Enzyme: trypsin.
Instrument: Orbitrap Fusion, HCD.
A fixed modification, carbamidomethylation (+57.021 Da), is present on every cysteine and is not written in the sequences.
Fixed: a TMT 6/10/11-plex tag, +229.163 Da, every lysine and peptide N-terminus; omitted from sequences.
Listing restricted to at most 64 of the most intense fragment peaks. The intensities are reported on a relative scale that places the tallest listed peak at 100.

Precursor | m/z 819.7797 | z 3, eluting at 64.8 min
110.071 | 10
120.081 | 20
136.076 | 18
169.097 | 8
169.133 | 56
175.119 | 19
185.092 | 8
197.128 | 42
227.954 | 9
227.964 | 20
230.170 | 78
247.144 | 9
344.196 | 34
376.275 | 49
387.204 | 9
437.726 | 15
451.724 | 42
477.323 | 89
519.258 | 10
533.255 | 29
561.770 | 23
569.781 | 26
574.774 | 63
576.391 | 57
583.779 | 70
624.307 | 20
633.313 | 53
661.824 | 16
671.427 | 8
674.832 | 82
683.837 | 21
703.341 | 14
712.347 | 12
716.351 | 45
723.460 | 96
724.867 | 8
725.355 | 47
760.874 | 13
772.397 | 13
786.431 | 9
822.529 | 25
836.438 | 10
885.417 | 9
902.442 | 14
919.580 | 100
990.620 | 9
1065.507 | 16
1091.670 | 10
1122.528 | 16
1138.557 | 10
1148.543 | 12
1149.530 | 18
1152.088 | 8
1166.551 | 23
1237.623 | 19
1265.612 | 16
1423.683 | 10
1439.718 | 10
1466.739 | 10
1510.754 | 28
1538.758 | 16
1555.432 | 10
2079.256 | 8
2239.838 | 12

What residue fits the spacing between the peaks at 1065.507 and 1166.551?
For a gap of 101.044, the match is threonine (T), with residue mass 101.048.

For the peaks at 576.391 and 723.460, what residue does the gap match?
Gap of 147.069 observed, consistent with residue mass 147.068 for phenylalanine (F).

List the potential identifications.
1) REEEEYTVTTAPVFVTK (99%)

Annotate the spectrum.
{"376.275": "y(1)", "477.323": "y(2)", "576.391": "y(3)", "723.460": "y(4)", "822.529": "y(5)", "919.580": "y(6)", "990.620": "y(7)", "1091.670": "y(8)", "387.204": "b(4) 2+", "902.442": "b(5)", "451.724": "b(5) 2+", "1065.507": "b(6)", "533.255": "b(6) 2+", "1166.551": "b(7)", "583.779": "b(7) 2+", "1265.612": "b(8)", "633.313": "b(8) 2+", "683.837": "b(9) 2+", "1538.758": "b(11)", "885.417": "b(5)-NH3", "1148.543": "b(7)-H2O", "1149.530": "b(7)-NH3", "574.774": "b(7)-H2O 2+", "624.307": "b(8)-H2O 2+", "674.832": "b(9)-H2O 2+", "725.355": "b(10)-H2O 2+", "760.874": "b(11)-H2O 2+", "1138.557": "a(7)", "1237.623": "a(8)", "1510.754": "a(11)", "169.097": "int AP", "169.133": "int PV-CO", "197.128": "int PV", "247.144": "int VF", "344.196": "int PVF", "120.081": "immonium F", "136.076": "immonium Y", "230.170": "intact tag"}

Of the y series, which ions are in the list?
y1, y2, y3, y4, y5, y6, y7 and y8.

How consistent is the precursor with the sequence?
Calc. m/z 819.7808, error -1.3 ppm.